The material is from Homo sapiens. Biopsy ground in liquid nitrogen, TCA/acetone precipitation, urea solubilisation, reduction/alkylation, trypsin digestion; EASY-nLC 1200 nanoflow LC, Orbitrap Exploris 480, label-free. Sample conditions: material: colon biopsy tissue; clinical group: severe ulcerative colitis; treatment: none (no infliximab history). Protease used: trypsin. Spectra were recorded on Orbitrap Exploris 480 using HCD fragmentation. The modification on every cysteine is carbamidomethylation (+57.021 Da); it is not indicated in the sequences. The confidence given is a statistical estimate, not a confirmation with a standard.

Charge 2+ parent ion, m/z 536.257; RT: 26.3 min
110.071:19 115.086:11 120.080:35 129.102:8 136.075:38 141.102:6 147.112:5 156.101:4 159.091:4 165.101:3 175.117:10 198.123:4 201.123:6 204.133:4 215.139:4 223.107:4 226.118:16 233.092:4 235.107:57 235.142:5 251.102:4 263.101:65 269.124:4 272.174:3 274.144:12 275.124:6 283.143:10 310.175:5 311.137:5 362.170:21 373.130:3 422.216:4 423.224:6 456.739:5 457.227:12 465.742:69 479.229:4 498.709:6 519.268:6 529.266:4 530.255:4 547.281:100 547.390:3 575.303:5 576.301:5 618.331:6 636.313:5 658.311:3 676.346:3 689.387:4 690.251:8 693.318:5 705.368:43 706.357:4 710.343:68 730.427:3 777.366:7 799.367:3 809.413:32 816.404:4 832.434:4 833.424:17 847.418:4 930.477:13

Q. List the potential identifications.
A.
1. DFVYPSSTR [0.99]

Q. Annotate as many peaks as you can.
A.
547.281 y5+
710.343 y6+
263.101 b2+
235.107 a2+
136.075 imm. Y
120.080 imm. F
809.413 y7+
362.170 b3+
274.144 y5++
175.117 y1+
693.318 y6-NH3+
530.255 y5-NH3+
529.266 y5-H2O+

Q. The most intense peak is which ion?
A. m/z 547.281 is identified as y5+, representing the last 5 residues (PSSTR), charge 1+.

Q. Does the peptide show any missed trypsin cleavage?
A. No, none.